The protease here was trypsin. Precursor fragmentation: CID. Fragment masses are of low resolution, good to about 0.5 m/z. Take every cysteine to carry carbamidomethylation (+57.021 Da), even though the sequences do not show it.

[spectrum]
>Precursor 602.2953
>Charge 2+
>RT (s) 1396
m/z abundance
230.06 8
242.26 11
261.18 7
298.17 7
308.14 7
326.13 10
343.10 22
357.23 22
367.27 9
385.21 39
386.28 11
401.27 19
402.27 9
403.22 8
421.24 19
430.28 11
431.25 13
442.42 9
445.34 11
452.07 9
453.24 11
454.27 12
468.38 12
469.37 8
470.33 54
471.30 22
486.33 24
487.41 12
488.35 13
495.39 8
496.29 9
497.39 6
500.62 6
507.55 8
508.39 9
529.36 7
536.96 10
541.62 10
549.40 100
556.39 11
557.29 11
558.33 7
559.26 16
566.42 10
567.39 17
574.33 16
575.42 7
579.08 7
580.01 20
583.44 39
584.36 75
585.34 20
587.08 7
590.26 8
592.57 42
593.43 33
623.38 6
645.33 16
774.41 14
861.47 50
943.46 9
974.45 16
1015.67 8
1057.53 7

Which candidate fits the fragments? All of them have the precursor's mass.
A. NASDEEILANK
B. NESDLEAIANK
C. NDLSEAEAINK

Choice C, NDLSEAEAINK. Count the b and y ions that match: 5 for A, 6 for B and 15 for C.

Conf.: very high
Peak assignments: y2 +NK 261.18, y4 +AI 445.34, y5 +E 574.33, y6 +A 645.33, y7 +E 774.41, y8 +S 861.47, y8++ 431.25, y9 +L 974.45, b2 +ND 230.06, b3 +L 343.10, b4 +S 430.28, b5 +E 559.26, b9 943.46, b10 +N 1057.53, y3-NH3 357.23, y5-NH3 557.29, b3-NH3 326.13, y5 13C 575.42